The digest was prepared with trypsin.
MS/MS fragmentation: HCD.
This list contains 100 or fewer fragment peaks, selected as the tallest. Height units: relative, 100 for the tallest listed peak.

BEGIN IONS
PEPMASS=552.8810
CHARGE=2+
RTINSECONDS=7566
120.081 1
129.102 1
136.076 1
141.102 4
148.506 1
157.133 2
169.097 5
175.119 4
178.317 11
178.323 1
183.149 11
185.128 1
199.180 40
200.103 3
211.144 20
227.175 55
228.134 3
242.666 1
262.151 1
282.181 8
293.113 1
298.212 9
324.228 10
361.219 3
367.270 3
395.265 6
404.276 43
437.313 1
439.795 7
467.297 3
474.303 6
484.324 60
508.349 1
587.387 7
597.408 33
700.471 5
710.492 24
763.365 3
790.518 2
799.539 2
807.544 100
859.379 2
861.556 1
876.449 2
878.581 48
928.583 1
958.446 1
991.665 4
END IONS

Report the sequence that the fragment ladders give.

Precursor record: m/z 552.8810 | charge 2+ | neutral mass 1103.747 Da.

Series: y; read from: C-terminus; start: water plus a proton (19.018):
y1 175.119: +156.101 = R
y? 484.324: +309.205 = a gap (residues unknown)
y? 597.408: +113.084 = L/I
y? 710.492: +113.084 = L/I
y? 807.544: +97.052 = P
y? 878.581: +71.037 = A
y? 991.665: +113.084 = L/I
Gap from the last y ion to MH+: 113.09 = L/I

b series from the N-terminal end, starting value H+ (1.007):
b2 227.175: +226.168 = a gap consistent with L/I + L/I
b3 298.212: +71.037 = A
b4 395.265: +97.053 = P
b5 508.349: +113.084 = L/I

Sequence with mass gaps: LLAPLL{309.205}R. Any L could be I.

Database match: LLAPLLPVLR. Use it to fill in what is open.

309.205 Da is PVL, whose residues add up to 309.205.
Total: 1103.743 Da calculated, 1103.747 Da from the precursor.

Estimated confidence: 99%
Peak labels:
- y1, 175.119
- y4, 484.324
- y5, 597.408
- y6, 710.492
- y7, 807.544
- y7 2+, 404.276
- y8, 878.581
- y8 2+, 439.795
- y9, 991.665
- b2, 227.175
- b3, 298.212
- b4, 395.265
- b5, 508.349
- y4-NH3, 467.297
- y7-NH3, 790.518
- y8-NH3, 861.556
- b7-H2O, 700.471
- b8-H2O, 799.539
- a2, 199.180
- a4, 367.270
- internal-AP-CO, 141.102
- internal-LA-CO, 157.133
- internal-AP, 169.097
- internal-PL-CO, 183.149
- internal-LA, 185.128
- internal-PL, 211.144
- internal-LAP, 282.181
- internal-PLL, 324.228
Probably mixed in: AQVSDASAEVLLLVSR (3+), giving b2 200.103, y2 262.151, y3 361.219, y4 474.303, y5 587.387, b9 859.379, y8 928.583, b10 958.446